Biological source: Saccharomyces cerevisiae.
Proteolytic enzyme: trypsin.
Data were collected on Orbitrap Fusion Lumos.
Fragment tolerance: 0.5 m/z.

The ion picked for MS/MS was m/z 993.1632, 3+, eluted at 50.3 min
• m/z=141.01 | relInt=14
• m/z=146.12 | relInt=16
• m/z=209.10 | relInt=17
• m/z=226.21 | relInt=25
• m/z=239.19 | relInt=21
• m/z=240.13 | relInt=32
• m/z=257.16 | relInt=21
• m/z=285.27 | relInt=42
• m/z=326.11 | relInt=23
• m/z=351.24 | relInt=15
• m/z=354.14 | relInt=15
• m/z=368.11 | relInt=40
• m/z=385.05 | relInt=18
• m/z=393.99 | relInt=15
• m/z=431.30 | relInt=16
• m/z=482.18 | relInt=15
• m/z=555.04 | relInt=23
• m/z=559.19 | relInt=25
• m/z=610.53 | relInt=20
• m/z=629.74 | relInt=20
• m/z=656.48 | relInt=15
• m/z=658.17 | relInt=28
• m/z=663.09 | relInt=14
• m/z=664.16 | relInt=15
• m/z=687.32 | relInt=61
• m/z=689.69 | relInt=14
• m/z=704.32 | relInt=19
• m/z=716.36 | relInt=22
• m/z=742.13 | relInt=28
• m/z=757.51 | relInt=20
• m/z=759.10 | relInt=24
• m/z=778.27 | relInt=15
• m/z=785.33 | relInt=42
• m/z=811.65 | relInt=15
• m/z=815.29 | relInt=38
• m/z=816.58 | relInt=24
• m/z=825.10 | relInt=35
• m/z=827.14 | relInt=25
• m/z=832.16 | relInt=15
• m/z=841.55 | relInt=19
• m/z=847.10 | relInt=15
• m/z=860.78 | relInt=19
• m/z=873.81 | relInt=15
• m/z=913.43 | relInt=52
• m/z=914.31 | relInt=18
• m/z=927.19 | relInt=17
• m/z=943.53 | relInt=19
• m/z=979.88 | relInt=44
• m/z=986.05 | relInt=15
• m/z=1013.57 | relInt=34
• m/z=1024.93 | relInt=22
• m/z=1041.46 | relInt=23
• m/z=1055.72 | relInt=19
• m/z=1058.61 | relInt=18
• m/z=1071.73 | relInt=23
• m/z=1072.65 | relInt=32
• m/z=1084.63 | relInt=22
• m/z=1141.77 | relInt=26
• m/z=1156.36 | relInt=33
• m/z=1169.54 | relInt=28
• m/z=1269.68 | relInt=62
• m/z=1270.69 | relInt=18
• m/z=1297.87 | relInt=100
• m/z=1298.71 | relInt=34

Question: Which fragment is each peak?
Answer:
| m/z | ion |
|---|---|
| 431.30 | y3 |
| 559.19 | y4 |
| 687.32 | y5 |
| 815.29 | y6 |
| 943.53 | y7 |
| 1071.73 | y8 |
| 285.27 | b2 |
| 785.33 | b6 |
| 913.43 | b7 |
| 1041.46 | b8 |
| 1169.54 | b9 |
| 257.16 | a2 |
| 354.14 | a3 |
| 914.31 | b7+i |

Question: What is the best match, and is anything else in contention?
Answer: RQPQFQQQQQPQQQQQQQQQQQR, firm, 99%

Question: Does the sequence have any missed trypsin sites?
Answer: Count: 1. Location: after R1.

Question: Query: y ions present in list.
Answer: y3, y4, y5, y6, y7 and y8.

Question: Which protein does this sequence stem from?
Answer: Autophagy-related protein 13 (ATG13, Q06628), residues 305 to 327.

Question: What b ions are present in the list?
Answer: b2, b6, b7, b8 and b9.